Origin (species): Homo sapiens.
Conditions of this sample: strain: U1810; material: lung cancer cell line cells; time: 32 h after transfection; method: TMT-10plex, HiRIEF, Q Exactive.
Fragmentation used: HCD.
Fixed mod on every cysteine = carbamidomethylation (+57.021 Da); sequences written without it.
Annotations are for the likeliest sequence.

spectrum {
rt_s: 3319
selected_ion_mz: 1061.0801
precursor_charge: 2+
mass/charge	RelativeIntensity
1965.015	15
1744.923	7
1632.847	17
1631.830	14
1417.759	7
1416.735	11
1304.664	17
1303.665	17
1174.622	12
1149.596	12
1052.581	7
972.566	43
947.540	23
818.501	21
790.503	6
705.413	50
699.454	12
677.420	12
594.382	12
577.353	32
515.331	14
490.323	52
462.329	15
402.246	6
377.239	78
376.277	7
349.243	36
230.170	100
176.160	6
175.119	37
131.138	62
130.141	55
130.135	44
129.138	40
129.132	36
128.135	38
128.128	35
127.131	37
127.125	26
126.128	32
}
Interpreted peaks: 175.12 -> y1, 402.25 -> y3, 515.33 -> y4, 699.45 -> y6, 972.57 -> y8, 1174.62 -> y10, 1303.67 -> y11, 1416.74 -> y12, 1631.83 -> y14, 1744.92 -> y15, 1304.66 -> y11 M+1, 1632.85 -> y14 M+1
Peptide call: TKFLSQIESDCLALLQVR
Posterior probability: 90%
Mods: only the fixed ones
Error: +7.4 ppm
Matched intensity: 19%
From protein: Hexokinase-2 (HK2, P52789)
Location: 784-801
Order not shown by the fragments: T1-F3, S5-Q6, S9-D10, C11-L12, A13-L14, Q16-V17